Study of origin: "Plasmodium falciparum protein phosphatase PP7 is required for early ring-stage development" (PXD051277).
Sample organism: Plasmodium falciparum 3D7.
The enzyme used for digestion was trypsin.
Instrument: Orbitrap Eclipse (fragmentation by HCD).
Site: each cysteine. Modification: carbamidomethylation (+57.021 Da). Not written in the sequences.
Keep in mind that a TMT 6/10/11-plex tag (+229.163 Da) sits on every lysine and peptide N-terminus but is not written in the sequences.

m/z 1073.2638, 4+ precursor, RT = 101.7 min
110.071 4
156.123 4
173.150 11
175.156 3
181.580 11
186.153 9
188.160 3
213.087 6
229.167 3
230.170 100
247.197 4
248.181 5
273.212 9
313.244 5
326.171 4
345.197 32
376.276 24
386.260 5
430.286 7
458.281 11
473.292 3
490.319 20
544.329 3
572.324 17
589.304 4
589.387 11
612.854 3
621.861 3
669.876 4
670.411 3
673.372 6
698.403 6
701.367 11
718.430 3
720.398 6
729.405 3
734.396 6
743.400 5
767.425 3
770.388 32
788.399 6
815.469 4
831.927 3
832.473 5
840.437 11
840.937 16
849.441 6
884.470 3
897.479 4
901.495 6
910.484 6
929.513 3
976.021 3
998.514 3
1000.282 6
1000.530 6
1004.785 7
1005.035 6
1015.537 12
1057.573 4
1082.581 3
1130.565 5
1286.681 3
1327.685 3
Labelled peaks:
230.170,intact tag
345.197,b1+
770.388,b5-H3PO4+
376.276,y1+
490.319,y2+
572.324,b3+
840.937,b11-H3PO4++ 13C
1015.537,y7-H3PO4+
701.367,b4+
589.387,y3+
458.281,b2+
840.437,b11-H3PO4++
430.286,a2+
673.372,a4+
734.396,b9-H3PO4++
910.484,PKNEPD internal
698.403,PKNE internal
213.087,PD internal
901.495,y6-H3PO4+
832.473,y5+
1130.565,y8-H3PO4+
326.171,PDI internal
669.876,b8-H3PO4++
544.329,a3+
473.292,y2-NH3+
612.854,b7-H3PO4++
718.430,y4+
Ranking:
#1 DLNES[Phospho]PKNEPDIVYEEKT[Phospho]IDNS[Phospho]NEVNK (confidence 0.45)
#2 DLNES[Phospho]PKNEPDIVY[Phospho]EEKTIDNS[Phospho]NEVNK (confidence 0.40)
#3 DLNESPKNEPDIVY[Phospho]EEKT[Phospho]IDNS[Phospho]NEVNK (confidence 0.10)
The peaks do not settle the modification site.
Precursor neutral mass: 4289.026 Da